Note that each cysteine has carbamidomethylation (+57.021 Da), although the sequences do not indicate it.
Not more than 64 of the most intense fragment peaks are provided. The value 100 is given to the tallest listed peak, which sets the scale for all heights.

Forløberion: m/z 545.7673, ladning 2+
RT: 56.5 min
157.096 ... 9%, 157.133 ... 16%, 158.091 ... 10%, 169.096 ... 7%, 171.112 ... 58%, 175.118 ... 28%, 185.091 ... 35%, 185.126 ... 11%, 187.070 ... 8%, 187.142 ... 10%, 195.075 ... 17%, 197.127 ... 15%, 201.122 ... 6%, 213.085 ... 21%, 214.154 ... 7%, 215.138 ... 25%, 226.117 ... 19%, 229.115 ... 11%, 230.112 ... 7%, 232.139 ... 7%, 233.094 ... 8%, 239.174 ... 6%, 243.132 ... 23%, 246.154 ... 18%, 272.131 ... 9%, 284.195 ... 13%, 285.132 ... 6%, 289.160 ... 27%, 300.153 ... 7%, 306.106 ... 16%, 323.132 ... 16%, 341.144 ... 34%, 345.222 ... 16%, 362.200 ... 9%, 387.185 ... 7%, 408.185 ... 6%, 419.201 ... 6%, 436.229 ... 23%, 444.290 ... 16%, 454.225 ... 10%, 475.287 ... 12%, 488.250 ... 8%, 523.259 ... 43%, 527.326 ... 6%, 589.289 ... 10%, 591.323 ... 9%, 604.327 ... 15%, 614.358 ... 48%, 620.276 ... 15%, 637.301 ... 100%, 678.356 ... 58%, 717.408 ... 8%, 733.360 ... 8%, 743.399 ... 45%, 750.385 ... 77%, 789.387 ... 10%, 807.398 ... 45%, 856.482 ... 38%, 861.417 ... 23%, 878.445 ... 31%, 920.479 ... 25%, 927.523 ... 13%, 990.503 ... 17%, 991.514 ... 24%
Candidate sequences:
#1 DPQLNSFGGR | 99%
Precursor mass error: -0.3 ppm
Backbone bonds with an ion: 9 of 9
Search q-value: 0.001
Neutral mass: 1089.520 Da
Assignments: 158.091: y1-17; 175.118: y1; 185.091: a2; 195.075: b2-18; 213.085: b2; 226.117: int. PQ; 232.139: y2; 272.131: y3-17; 289.160: y3; 323.132: b3-18; 341.144: b3; 419.201: y4-17; 436.229: y4; 454.225: b4; 488.250: y9^2+; 523.259: y5; 620.276: y6-17; 637.301: y6; 733.360: y7-17; 750.385: y7; 861.417: y8-17; 878.445: y8

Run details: The proteins underwent trypsin digestion. Data acquired on Q Exactive.